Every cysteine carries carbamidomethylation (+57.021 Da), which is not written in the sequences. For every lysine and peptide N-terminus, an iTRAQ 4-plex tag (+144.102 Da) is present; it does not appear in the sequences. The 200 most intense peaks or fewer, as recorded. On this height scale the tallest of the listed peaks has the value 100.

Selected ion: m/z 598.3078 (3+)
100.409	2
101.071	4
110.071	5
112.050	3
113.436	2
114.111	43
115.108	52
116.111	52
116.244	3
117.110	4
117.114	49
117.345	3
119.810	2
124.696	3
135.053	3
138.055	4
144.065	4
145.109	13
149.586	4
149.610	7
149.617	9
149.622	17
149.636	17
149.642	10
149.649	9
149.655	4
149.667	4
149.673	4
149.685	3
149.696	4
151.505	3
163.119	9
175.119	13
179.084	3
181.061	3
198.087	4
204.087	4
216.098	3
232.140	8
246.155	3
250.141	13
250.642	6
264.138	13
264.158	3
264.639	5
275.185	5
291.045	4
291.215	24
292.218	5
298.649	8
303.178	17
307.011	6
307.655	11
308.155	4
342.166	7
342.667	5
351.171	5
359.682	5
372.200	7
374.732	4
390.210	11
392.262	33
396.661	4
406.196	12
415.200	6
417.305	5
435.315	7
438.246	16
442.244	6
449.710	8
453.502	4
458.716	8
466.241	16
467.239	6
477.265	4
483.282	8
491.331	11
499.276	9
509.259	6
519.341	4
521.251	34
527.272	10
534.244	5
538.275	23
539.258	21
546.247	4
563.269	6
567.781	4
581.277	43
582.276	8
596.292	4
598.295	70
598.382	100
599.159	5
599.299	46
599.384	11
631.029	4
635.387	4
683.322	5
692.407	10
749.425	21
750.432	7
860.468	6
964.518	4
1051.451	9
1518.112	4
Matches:
* ASSHSSQSQGGGSVTK (very strong, 99%)
Modifications: only the fixed ones
Theoretical neutral mass: 1791.8955 Da
Share of listed intensity explained: 45%
Backbone bonds with an ion: 13 of 15
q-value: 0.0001
Source protein: Prelamin-A/C (Lmna, P48678)
Location: 402-417
Organism: Mus musculus
Measured neutral mass: 1791.902 Da
Matched peaks: 101.071 Q immonium; 110.071 H immonium; 114.111 reporter; 115.108 reporter; 116.111 reporter; 117.110 reporter; 117.114 reporter; 145.109 whole tag; 264.138 b4^2; 264.639 b4^2 isotope; 275.185 a2; 291.215 y1; 292.218 y1 isotope; 298.649 b5-H2O^2; 303.178 b2; 307.655 b5^2; 308.155 b5^2 isotope; 342.166 b6-H2O^2; 342.667 b6-H2O^2 isotope; 351.171 b6^2; 372.200 b3-H2O; 390.210 b3; 392.262 y2; 406.196 b7-H2O^2; 415.200 b7^2; 449.710 b8-H2O^2; 458.716 b8^2; 491.331 y3; 499.276 a4; 509.259 b4-H2O; 527.272 b4; 538.275 y10-NH3^2; 596.292 b5-H2O; 635.387 y5; 683.322 b6-H2O; 692.407 y6; 749.425 y7; 750.432 y7 isotope; 860.468 y8-NH3; 964.518 y9

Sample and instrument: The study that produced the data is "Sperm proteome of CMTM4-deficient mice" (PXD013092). organism=Mus musculus. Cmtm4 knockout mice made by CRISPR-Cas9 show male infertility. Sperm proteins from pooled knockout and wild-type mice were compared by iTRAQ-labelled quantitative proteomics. The sample: material: sperm; itraq mix: Cmtm4 knockout and wild type. Protease used: trypsin. Acquisition was done on Q Exactive.